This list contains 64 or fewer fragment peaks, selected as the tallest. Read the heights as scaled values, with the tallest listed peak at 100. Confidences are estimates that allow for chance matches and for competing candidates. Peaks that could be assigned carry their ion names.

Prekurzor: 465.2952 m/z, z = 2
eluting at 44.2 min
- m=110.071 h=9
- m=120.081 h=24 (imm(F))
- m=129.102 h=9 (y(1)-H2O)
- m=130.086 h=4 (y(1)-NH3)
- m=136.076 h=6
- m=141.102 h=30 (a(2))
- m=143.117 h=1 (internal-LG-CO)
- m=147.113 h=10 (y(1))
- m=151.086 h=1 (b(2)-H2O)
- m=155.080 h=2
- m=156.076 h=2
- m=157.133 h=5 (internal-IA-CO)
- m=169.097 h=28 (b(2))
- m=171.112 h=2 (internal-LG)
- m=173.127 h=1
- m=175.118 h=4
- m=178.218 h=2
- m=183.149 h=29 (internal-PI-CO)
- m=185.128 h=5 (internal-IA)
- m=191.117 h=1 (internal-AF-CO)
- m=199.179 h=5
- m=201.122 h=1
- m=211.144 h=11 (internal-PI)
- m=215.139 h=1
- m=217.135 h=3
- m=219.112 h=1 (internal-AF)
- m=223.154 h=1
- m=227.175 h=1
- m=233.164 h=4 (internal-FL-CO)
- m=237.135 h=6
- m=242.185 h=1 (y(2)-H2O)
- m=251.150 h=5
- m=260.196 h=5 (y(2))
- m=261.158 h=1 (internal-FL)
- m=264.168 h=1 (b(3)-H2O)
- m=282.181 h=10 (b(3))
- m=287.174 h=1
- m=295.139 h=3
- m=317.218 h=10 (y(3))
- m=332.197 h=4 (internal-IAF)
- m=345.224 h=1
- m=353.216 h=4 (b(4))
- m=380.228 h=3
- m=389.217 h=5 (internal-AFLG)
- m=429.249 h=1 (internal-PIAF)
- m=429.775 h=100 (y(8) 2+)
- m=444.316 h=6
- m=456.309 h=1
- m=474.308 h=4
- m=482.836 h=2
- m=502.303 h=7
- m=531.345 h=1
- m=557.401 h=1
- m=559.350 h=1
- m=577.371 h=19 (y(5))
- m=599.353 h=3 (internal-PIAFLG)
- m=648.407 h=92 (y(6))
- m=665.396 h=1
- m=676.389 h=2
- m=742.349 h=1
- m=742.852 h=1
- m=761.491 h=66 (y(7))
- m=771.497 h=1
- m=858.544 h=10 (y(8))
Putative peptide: APIAFLGLK
Conf.: 99%
Modified residues: none
Calculated mass: 928.5746 Da
Share of listed intensity explained: 85%
Backbone bonds with an ion: 7 of 8
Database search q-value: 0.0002
Specificity: one end was not made by the enzyme
Residues whose order the peaks leave open: F5-L6

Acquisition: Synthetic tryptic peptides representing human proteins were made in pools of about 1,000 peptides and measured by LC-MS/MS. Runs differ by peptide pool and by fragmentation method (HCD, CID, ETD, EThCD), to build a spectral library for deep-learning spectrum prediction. Experimental condition: run type: standard; material: synthetic tryptic peptide pool. Spectra were recorded on Orbitrap Fusion ETD using HCD fragmentation. No biological sample was used; the peptides were synthesised.